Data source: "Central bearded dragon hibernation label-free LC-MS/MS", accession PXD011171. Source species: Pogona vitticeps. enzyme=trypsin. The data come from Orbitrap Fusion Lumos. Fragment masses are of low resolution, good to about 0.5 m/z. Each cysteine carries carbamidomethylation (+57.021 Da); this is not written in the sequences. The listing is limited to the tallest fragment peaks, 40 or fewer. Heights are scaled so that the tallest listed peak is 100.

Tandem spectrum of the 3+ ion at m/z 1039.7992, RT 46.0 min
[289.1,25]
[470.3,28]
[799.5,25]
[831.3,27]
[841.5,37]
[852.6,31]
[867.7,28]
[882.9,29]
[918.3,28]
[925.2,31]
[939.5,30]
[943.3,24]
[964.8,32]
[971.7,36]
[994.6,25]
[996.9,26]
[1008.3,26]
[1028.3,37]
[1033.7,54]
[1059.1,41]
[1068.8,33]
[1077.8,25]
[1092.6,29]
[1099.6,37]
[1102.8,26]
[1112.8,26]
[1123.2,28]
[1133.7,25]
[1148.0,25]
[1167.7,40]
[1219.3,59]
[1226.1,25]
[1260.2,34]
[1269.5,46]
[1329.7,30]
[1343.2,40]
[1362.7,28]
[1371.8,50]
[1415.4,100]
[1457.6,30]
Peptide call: CQSGFTTAEGHGEGQIQCQAEGWKPEPK 99%
PTMs: only the fixed ones | Chemical formula: C131H197N39O46S2 | Cleavages seen: 13 of 27 | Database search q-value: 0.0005 | From protein: Complement factor H isoform X1 (CFH, A0ABM5G969) | Taxon: Pogona vitticeps | Neutral mass: 3116.376 Da | Residues the ladder does not order: C1-Q2, T7-E9, G10-H11, E13-I16, C18-E21, W23-K24, P25-K28
Ion assignments: 289.1: b2, 470.3: y4, 831.3: b16(2+), 841.5: y7, 943.3: y16(2+), 971.7: y17(2+), 1068.8: y19(2+), 1167.7: b22(2+), 1219.3: y22(2+), 1269.5: y23(2+), 1329.7: y11, 1343.2: y24(2+), 1362.7: b13 or y25-18(2+), 1371.8: y25(2+), 1415.4: y26(2+), 1457.6: y12